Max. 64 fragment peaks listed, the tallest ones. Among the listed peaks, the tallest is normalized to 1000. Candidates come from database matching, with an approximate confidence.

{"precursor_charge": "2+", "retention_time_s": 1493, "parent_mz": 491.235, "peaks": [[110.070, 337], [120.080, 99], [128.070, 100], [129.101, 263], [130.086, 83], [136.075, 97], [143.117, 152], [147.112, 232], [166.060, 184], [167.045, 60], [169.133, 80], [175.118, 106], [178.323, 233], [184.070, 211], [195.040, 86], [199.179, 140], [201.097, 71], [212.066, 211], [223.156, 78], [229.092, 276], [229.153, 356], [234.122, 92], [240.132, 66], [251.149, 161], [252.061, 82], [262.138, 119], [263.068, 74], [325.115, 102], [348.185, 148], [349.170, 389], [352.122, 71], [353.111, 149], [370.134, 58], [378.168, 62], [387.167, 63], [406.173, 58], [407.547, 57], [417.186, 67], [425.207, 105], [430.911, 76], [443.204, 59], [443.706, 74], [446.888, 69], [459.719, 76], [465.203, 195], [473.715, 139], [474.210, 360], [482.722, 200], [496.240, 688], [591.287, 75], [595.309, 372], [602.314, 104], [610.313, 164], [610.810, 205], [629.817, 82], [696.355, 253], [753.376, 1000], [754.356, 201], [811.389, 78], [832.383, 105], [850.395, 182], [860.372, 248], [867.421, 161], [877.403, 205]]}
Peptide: NNGTVFSDK
Probability: 0.99
Molecular formula: C41H64N12O16
Theoretical neutral mass: 980.4563 Da
Cleavages seen: 8 of 8
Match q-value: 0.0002
Precursor neutral mass: 980.455 Da
Order not shown by the fragments: none
Matched peaks:
- y1+, 147.11
- y2+, 262.14
- y3+, 349.17
- y4+, 496.24
- y5+, 595.31
- y6+, 696.36
- y7+, 753.38
- y8+, 867.42
- b2+, 229.09
- b4+, 387.17
- y1-H2O+, 129.10
- y1-NH3+, 130.09
- y8-NH3+, 850.40
- y8-H2O++, 425.21
- b2-NH3+, 212.07
- b4-NH3+, 370.13
- a2+, 201.10
- prec-NH3++, 482.72
- imm F, 120.08

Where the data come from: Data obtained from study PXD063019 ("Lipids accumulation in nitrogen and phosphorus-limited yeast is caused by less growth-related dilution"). Organisms in this study: Yarrowia lipolytica and Rhodotorula toruloides. Sample conditions: strain: IFO0880; material: cells; method: label-free data-dependent acquisition, Orbitrap Fusion Lumos. The proteins had been digested by trypsin. Fragmentation used: HCD.